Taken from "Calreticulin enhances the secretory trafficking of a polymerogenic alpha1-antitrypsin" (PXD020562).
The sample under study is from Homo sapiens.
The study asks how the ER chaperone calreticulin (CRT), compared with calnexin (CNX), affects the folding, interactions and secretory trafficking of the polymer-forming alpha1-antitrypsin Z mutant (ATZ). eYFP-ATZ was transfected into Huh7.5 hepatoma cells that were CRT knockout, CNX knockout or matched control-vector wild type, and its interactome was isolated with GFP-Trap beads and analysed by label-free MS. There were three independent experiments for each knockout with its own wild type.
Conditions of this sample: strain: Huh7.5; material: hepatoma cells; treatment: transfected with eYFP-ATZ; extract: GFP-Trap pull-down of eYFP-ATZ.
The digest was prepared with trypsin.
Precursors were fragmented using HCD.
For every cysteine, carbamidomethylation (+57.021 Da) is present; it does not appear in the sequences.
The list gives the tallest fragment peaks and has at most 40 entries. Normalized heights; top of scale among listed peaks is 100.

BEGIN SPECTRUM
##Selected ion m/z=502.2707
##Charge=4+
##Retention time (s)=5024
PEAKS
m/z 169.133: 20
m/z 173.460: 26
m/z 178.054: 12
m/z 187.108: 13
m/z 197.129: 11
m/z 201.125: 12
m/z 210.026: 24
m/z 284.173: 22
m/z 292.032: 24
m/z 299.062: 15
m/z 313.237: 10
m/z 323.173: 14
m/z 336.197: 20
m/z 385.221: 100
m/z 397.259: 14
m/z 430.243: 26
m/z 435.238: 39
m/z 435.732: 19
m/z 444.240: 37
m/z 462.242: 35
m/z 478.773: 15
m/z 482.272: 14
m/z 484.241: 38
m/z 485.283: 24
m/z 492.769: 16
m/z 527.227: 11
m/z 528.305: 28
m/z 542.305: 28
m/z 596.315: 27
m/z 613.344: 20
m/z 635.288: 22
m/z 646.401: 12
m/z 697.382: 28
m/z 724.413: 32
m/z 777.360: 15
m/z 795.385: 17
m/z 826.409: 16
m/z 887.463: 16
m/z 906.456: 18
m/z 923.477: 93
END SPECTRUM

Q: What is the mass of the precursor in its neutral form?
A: It comes to 2005.054 Da, via (m/z − 1.00728) × 4.

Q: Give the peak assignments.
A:
y2: 284.17
y3: 397.26
y5: 697.38
y6: 826.41
y7: 923.48
y7^2: 462.24
b3: 385.22
b4: 482.27
b5: 596.32
b6: 724.41
b7: 887.46
b7^2: 444.24
b8^2: 492.77
b9^2: 542.31
y7-NH3: 906.46
b7-H2O^2: 435.24
b7-NH3^2: 435.73
internal PV-CO: 169.13
internal PV: 197.13
internal PENW: 527.23

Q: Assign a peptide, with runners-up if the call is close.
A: RLDPNKYPVPENWLHK (0.99)

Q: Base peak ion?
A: The signal at m/z 385.221 is annotated b3: the first 3 residues (RLD), charge 1+.

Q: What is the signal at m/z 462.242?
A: m/z 462.242 corresponds to y7^2, i.e. the last 7 residues (PENWLHK), charge 2+.